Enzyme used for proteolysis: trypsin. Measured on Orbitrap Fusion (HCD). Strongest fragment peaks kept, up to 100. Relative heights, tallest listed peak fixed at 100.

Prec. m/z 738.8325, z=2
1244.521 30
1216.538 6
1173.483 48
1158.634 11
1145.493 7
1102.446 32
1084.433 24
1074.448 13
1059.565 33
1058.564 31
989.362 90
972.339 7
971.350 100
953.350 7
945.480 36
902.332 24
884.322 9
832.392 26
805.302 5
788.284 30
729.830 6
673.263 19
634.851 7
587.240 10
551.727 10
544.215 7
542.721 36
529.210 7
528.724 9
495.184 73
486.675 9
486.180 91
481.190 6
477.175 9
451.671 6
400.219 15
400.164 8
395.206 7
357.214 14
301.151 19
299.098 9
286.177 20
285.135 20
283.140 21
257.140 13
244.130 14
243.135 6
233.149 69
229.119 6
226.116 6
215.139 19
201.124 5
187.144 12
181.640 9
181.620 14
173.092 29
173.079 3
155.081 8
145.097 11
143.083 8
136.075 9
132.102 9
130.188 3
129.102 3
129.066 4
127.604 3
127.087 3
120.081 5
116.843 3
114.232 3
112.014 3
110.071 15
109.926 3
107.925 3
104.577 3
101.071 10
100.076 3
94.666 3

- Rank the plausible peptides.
  HFDGSEDNSLAATL
Assignment confidence: 0.99

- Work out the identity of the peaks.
  971.35: b9-H2O | 486.18: b9-H2O²⁺ | 989.36: b9 | 495.18: b9²⁺ | 233.15: y2 | 1173.48: b11 | 542.72: b10-H2O²⁺ | 1102.45: b10 | 1244.52: b12 | 788.28: b7 | 173.09: internal-AT | 902.33: b8 | 1084.43: b10-H2O | 285.14: b2 | 286.18: y3-H2O | 215.14: y2-H2O | 673.26: b6 | 110.07: Imm-H | 244.13: internal-AAT | 357.21: y4-H2O | 257.14: a2 | 1074.45: a10 | 145.10: internal-AT-CO | 551.73: b10²⁺ | 587.24: b11²⁺ | 884.32: b8-H2O | 486.68: b9-NH3²⁺ | 132.10: y1 | 155.08: internal-AT-H2O | 400.16: b3 | 143.08: internal-AA | 1145.49: a11 | 544.22: b5 | 972.34: b9-NH3 | 451.67: b8²⁺ | 729.83: prec-H2O²⁺ | 120.08: Imm-F | 201.12: internal-SL